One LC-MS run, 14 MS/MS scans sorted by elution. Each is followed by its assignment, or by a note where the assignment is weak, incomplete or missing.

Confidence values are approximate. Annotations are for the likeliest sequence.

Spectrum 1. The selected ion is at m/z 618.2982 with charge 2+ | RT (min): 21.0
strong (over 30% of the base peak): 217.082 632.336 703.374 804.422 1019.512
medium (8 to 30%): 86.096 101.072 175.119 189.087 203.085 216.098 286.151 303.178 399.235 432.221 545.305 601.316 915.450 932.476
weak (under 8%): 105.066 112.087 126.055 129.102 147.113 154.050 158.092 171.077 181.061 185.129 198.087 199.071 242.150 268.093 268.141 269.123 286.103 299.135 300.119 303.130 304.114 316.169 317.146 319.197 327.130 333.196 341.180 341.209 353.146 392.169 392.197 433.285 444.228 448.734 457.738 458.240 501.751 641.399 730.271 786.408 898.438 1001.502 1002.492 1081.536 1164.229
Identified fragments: y7 (804.422), y6 (703.374), y5 (632.336), y9 (1019.512), b2 (217.082), y1 (175.119), a2 (189.087), y2 (303.178), y3 (432.221), y2-NH3 (286.151), SQ internal (216.098), y4 (545.305), y8 (932.476), imm. L/I (86.096), y8-NH3 (915.450), imm. Q (101.072), y1-NH3 (158.092), b2-H2O (199.071), b3 (304.114), SQT-H2O internal (299.135), b3-H2O (286.103), imm. R-NH3 (112.087), y7-H2O (786.408), y9-NH3 (1002.492), y9-H2O (1001.502), y9-NH3++ (501.751), y8-H2O++ (457.738), SQT internal (317.146), SQ-H2O internal (198.087)
Candidate peptides:
- SESQTASIEQR, 99%
Mods: none; Share of listed intensity explained: 81%

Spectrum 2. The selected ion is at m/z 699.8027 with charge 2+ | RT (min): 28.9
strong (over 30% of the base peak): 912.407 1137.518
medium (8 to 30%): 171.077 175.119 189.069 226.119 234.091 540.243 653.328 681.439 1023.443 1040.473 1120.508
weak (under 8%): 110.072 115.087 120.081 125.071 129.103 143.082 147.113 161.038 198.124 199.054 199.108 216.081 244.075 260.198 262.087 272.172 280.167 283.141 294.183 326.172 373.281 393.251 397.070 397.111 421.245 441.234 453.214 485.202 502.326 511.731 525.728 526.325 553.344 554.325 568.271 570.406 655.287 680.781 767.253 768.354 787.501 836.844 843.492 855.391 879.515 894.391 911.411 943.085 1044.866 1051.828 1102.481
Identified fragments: y10 (1137.518), y8 (912.407), y5 (653.328), y9-NH3 (1023.443), a2 (234.091), y9 (1040.473), y1 (175.119), y4 (540.243), y10-NH3 (1120.508), PQ internal (226.119), y6 (768.354), b2 (262.087), PQGSD internal (485.202), y7 (855.391), PQ-CO internal (198.124), y9-H2O++ (511.731), y8-H2O (894.391), PQG internal (283.141), b2-H2O (244.075), y3 (453.214), TP internal (199.108)
Candidate peptides:
- C(cam)TPQGSDISYDR, 99%
Mods: carbamidomethylation on C1; Share of listed intensity explained: 71%

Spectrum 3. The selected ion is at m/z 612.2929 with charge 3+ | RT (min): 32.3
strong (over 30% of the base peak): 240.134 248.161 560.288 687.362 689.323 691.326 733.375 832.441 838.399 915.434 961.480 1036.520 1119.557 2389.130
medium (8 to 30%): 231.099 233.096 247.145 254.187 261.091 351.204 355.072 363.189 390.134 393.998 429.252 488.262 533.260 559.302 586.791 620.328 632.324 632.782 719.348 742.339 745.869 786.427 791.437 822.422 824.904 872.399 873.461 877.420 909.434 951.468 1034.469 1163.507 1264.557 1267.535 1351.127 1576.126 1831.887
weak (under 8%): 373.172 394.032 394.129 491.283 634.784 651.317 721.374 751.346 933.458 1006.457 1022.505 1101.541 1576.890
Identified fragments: y10++ (560.288), y2 (248.161), y10 (1119.557), y5 (620.328), y3 (363.189), y8 (951.468), y7 (822.422), y10-H2O (1101.541), y9 (1022.505), y8-H2O (933.458), y6 (721.374), EKD internal (373.172), y4 (491.283)
Candidate peptides:
- EGAEAEKPAETTEKDTK selected as M+1, 70%
- GEASIITEGEDEKEAEK, 15%
Another precursor seems to contribute: ADYSVQAHFGK/2 at m/z 611.80, with y3 (351.204), y4 (488.262), y5 (559.302), y6 (687.362), y7 (786.427), b8 (872.399), y8 (873.461), y9 (1036.520)

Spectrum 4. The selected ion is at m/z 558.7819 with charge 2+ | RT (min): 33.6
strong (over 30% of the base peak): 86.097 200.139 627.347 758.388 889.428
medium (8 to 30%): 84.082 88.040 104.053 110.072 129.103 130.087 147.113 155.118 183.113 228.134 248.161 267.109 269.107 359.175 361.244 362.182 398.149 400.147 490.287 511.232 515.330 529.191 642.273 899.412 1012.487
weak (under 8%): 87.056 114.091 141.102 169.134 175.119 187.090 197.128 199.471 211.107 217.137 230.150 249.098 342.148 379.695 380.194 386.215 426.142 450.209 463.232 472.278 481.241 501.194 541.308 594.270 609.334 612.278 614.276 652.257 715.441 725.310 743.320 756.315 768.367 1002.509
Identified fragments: a2 (200.139), y7 (889.428), imm. L/I (86.097), y6 (758.388), y5 (627.347), MMHE internal (529.191), b2 (228.134), imm. M (104.053), MHE internal (398.149), y4 (490.287), y1-H2O (129.103), MMH internal (400.147), HE internal (267.109), y1 (147.113), imm. K-NH3 (84.082), imm. H (110.072), MH internal (269.107), b3 (359.175), y2 (248.161), MHEL internal (511.232), HEL-H2O internal (362.182), y3 (361.244), y1-NH3 (130.087), y4-H2O (472.278), HEL internal (380.194), b6 (756.315), y8 (1002.509), a1 (87.056), y5-H2O (609.334), y6++ (379.695), HELT internal (481.241), HE-H2O internal (249.098), b3-NH3 (342.148), y2-H2O (230.150), b2-NH3 (211.107)
Candidate peptides:
- NLMMHELTK, 99%
Mods: none; Share of listed intensity explained: 75%

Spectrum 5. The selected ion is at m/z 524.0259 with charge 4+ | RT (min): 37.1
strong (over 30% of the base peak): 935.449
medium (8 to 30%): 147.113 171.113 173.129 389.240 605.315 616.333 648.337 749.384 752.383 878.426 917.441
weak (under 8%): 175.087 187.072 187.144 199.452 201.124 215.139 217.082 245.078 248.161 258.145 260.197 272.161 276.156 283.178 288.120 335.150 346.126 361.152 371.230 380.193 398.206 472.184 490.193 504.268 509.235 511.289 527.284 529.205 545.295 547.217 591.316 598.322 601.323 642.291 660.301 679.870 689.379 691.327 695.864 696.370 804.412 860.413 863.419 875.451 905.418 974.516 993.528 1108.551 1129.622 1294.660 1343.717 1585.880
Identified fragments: y1 (147.113), b17++ (917.441), y6 (752.383), b6 (616.333), y3 (389.240), y5 (605.315), y3-H2O (371.230), y9 (1108.551), b6-H2O (598.322), y2 (260.197), PGKDI internal (511.289), y7-NH3 (863.419), b5-H2O (527.284), PGKD internal (398.206), b5 (545.295), y4 (504.268), TDE internal (346.126), y8 (993.528), PGK internal (283.178), y12++ (695.864), ESA internal (288.120)
Candidate peptides:
- KTVESASPGKDIQFTDEIK, 99%
Mods: none; Share of listed intensity explained: 26%

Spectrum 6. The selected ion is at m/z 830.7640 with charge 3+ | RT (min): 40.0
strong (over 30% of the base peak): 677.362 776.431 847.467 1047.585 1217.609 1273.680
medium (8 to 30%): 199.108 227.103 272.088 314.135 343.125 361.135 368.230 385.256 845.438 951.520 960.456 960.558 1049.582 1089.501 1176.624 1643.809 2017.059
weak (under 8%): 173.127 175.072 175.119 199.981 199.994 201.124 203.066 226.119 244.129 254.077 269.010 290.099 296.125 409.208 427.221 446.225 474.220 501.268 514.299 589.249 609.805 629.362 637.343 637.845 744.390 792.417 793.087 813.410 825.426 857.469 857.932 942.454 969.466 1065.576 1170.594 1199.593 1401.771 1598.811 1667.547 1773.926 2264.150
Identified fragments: y11 (1273.680), y7 (847.467), y9 (1047.585), y6 (776.431), y5 (677.362), b11 (1217.609), y3 (385.256), y10 (1176.624), y8 (960.558), b3-H2O (272.088), b4-H2O (343.125), b9 (960.456), y17 (2017.059), PES internal (314.135), PE internal (227.103), b4 (361.135), y3-NH3 (368.230), b15 (1643.809), b10 (1089.501), b8 (845.438), y16++ (951.520), PE-CO internal (199.108), y15 (1773.926), y1 (175.119), y4 (514.299), KKDE internal (501.268), b16++ (857.932), b2 (203.066), b5 (474.220), b11-H2O (1199.593), y12 (1401.771), DK internal (244.129), y21+++ (792.417), y18++ (1065.576), b3 (290.099), PES-H2O internal (296.125), b9-H2O (942.454), b6 (589.249), SI internal (201.124), SI-CO internal (173.127), a5 (446.225), y11++ (637.343), b15-H2O++ (813.410), a2 (175.072), PESI internal (427.221)
Candidate peptides:
- DSSALDKKDEKPESIAVYEPIR, 99%
Mods: none; Share of listed intensity explained: 90%

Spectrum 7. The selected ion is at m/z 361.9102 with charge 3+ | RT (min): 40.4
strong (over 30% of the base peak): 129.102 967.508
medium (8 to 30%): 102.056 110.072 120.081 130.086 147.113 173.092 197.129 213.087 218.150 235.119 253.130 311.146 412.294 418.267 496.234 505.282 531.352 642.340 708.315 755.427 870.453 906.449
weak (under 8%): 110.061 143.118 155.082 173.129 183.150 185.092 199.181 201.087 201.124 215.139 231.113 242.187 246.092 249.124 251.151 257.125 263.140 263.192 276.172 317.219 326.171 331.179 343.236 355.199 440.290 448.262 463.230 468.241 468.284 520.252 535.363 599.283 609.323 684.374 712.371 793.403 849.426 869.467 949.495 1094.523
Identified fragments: y1-H2O (129.102), y1-NH3 (130.086), y1 (147.113), y4 (418.267), y2 (218.150), y5 (531.352), a4 (412.294), y2-NH3 (201.124), b2 (242.187), b5-H2O (535.363), b4 (440.290), b3 (343.236)
Candidate peptides:
- LKTPILSIAK, 90%
Mods: none; Share of listed intensity explained: 31%
Another precursor seems to contribute: AEFKPDLHGMGIK/4 at m/z 361.44, with b2 (201.087), y3 (317.219), y4 (448.262), y5 (505.282), y6 (642.340), y7 (755.427), y8 (870.453), y9 (967.508)

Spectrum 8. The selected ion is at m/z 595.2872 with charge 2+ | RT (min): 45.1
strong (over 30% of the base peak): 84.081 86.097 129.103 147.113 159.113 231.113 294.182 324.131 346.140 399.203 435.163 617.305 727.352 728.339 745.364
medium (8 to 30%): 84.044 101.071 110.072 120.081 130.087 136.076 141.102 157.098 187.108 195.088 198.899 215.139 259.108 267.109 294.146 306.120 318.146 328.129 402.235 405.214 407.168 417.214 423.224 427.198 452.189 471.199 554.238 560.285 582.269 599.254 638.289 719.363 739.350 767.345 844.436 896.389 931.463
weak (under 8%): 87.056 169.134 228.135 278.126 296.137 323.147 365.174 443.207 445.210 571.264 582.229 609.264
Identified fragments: y5 (617.305), y6-NH3 (728.339), SV-CO internal (159.113), y6 (745.364), y6-H2O (727.352), GHE internal (324.131), y1-H2O (129.103), b3 (346.140), imm. K-NH3 (84.081), a2 (231.113), y1 (147.113), y2 (294.182), y4 (560.285), y3-H2O (405.214), imm. F (120.081), imm. H (110.072), y3 (423.224), GH internal (195.088), y7 (844.436), GHE-H2O internal (306.120), b8 (896.389), y1-NH3 (130.087), imm. Q (101.071), b2 (259.108), HE internal (267.109), y8 (931.463), a4 (417.214), QGHE internal (452.189), GHEF internal (471.199), a1 (84.044), b7 (767.345), b4-H2O (427.198), a7 (739.350), SV internal (187.108), b3-H2O (328.129), a3 (318.146), VQ internal (228.135), b4 (445.210), QGH internal (323.147)
Candidate peptides:
- (pyro)-QFSVQGHEFK, 99%
Mods: cyclisation to pyroglutamate on the N-terminus; Share of listed intensity explained: 74%

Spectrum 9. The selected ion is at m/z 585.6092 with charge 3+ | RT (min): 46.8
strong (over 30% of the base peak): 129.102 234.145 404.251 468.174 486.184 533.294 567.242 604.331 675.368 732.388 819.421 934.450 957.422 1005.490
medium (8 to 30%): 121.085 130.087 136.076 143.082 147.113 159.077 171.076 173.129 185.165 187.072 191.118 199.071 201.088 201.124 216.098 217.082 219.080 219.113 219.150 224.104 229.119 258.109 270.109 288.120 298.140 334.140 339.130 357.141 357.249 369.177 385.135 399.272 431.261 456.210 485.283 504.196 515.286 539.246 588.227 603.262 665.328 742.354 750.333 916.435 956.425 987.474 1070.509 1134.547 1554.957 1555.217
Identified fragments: y6 (604.331), y8 (732.388), y10 (934.450), y4 (404.251), b5-H2O (486.184), y9 (819.421), y5 (533.294), y2 (234.145), y7 (675.368), y11 (1005.490), y1-H2O (129.102), b3-H2O (270.109), b6 (603.262), y10-H2O (916.435), FA-CO internal (191.118), y11-H2O (987.474), y1 (147.113), TV internal (201.124), AD internal (187.072), b2 (217.082), y1-NH3 (130.087), b2-H2O (199.071), b4-H2O (385.135), FA internal (219.113), FAD internal (334.140), TV-CO internal (173.129), AEG internal (258.109), y5-H2O (515.286), AA internal (143.082), y12-H2O (1134.547), b3 (288.120), b7 (750.333), SA internal (159.077), SGA internal (216.098), AE internal (201.088), b5 (504.196)
Candidate peptides:
- ESADTVFADSGAAEGISK, 99%
Mods: none; Share of listed intensity explained: 67%

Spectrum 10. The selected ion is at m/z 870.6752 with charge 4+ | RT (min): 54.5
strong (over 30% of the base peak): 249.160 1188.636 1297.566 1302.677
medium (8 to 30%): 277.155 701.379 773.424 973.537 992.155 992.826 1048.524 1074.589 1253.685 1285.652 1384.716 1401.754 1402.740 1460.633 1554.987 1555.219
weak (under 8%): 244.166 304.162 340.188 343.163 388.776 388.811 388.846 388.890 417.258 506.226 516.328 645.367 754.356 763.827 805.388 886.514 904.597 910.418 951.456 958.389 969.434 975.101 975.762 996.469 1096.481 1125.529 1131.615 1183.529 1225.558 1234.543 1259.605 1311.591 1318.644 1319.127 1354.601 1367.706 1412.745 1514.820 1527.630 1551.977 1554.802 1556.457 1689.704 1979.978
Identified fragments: y12 (1302.677), a2 (249.160), y11 (1188.636), b23++ (1297.566), y13 (1401.754), y6 (773.424), y8 (973.537), y12-NH3 (1285.652), y13-NH3 (1384.716), b2 (277.155), y9 (1074.589), y13++ (701.379), y26+++ (992.155), y7 (886.514), y10 (1131.615), y14 (1514.820), y3 (417.258), b4 (506.226), y5 (645.367), y4 (516.328), PEI internal (340.188), LND internal (343.163), PEIYNH internal (754.356)
Candidate peptides:
- YLNDPEIYNHELEGDYIVNGGTSIQEVNKR, 90%
Mods: none; Share of listed intensity explained: 67%

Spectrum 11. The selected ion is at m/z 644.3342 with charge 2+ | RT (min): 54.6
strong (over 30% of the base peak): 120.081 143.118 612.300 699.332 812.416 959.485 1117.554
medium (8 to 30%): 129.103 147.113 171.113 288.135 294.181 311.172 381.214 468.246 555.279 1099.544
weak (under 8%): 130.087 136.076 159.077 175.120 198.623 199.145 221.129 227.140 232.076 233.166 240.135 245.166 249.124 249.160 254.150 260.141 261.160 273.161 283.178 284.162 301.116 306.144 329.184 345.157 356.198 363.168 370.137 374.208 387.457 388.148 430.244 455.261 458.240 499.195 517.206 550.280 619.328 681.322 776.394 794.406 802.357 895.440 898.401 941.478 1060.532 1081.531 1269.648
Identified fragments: y7 (699.332), a2 (143.118), y8 (812.416), y9 (959.485), y11 (1117.554), y6 (612.300), imm. F (120.081), b2 (171.113), GTF-H2O internal (288.135), y11-H2O (1099.544), y2 (294.181), y3 (381.214), y4 (468.246), y1-H2O (129.103), y5 (555.279), y1 (147.113), b4-H2O (311.172), FL internal (261.160), y7-H2O (681.322), y8-H2O (794.406), b5-H2O (458.240), TF-CO internal (221.129), FL-CO internal (233.166), GT internal (159.077), y10 (1060.532), b4 (329.184), y9-H2O (941.478), y11-H2O++ (550.280), TF internal (249.124), y1-NH3 (130.087), GTF internal (306.144)
Candidate peptides:
- GIGTFLSGSSSFK, 99%
Mods: none; Share of listed intensity explained: 84%

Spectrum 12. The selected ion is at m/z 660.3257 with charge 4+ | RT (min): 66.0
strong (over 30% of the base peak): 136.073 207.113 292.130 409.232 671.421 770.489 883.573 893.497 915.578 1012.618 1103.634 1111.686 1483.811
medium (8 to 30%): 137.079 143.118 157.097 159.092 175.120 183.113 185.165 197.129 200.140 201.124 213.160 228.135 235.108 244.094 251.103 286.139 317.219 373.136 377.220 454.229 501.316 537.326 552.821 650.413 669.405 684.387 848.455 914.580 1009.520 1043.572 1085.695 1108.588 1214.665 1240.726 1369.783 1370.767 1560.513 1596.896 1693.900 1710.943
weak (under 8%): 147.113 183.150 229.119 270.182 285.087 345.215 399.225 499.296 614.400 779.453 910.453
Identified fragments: y9 (1103.634), y3 (409.232), y7 (893.497), imm. W (159.092), y5 (650.413), y4 (537.326), y10-H2O (1214.665), y1 (175.120), EPLN internal (454.229), y6 (779.453)
Candidate peptides:
- VSVYQMYWDYAEPLNEIKPHR, 90%
Mods: none; Share of listed intensity explained: 19%

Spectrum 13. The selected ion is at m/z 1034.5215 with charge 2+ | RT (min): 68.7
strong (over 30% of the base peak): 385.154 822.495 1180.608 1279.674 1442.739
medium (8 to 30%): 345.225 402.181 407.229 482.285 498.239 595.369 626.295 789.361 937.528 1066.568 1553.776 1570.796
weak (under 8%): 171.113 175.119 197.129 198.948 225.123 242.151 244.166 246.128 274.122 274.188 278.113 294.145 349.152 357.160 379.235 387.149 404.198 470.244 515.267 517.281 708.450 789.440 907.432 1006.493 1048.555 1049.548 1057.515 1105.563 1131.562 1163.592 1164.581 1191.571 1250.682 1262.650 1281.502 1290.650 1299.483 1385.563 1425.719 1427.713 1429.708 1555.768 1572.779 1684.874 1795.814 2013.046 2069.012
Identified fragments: b3 (385.154), y10 (1180.608), y11 (1279.674), y12 (1442.739), y7 (822.495), b4 (498.239), b6 (789.361), y4 (482.285), y5 (595.369), y8 (937.528), y13-NH3 (1553.776), y13 (1570.796), y3 (345.225), y9 (1066.568), b5 (626.295), C(cam)LQ internal (402.181), a4 (470.244), y1 (175.119), y11-NH3 (1262.650), y2 (274.188), LQ internal (242.151), IC(cam) internal (274.122), IC(cam)-CO internal (246.128), a3 (357.160), y6 (708.450), y12-NH3 (1425.719), b2 (225.123), a2 (197.129), IC(cam)LQ internal (515.267), AV internal (171.113), y9-H2O (1048.555)
Candidate peptides:
- (pyro)-QIC(cam)LQYVNEDNILHAVR, 99%
Mods: cyclisation to pyroglutamate on the N-terminus and carbamidomethylation on C3; Share of listed intensity explained: 84%

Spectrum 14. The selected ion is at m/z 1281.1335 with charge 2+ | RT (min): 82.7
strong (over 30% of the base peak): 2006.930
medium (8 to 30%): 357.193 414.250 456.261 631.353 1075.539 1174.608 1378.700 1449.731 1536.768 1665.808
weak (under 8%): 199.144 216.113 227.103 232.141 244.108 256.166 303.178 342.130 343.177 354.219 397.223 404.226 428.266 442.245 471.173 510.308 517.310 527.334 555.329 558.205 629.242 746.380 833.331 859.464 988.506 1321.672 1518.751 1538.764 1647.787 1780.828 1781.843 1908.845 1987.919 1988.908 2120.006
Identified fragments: y19 (2006.930), y13 (1378.700), y10 (1075.539), y6 (631.353), y11 (1174.608), y15 (1536.768), y16 (1665.808), a4 (414.250), y14 (1449.731), VGWL internal (456.261), GWL internal (357.193), GW internal (244.108), VGW internal (343.177), y12 (1321.672), b4 (442.245), y20 (2120.006), y8 (859.464), PED internal (342.130), y19-H2O (1988.908), PEDE internal (471.173), y17 13C (1781.843), y7 (746.380), b5 (555.329), GW-CO internal (216.113), y9 (988.506), y4 (404.226), y17 (1780.828), a5 (527.334), b3 (256.166), b2 (199.144), WLP internal (397.223), y3 (303.178), PE internal (227.103), y5 (517.310), y2 (232.141), y16-H2O (1647.787), PEDESA internal (629.242), y15-H2O (1518.751), PEDES internal (558.205)
Candidate peptides:
- VVGWLPEDESAGFVSELDNLTAGR, 99%
Mods: none; Share of listed intensity explained: 96%

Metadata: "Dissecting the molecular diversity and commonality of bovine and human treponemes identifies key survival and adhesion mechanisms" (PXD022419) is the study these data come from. Experimental condition: organism: Treponema phagedenis; material: cell pellet. Proteolytic enzyme: trypsin. The mass spectrometer was Q Exactive.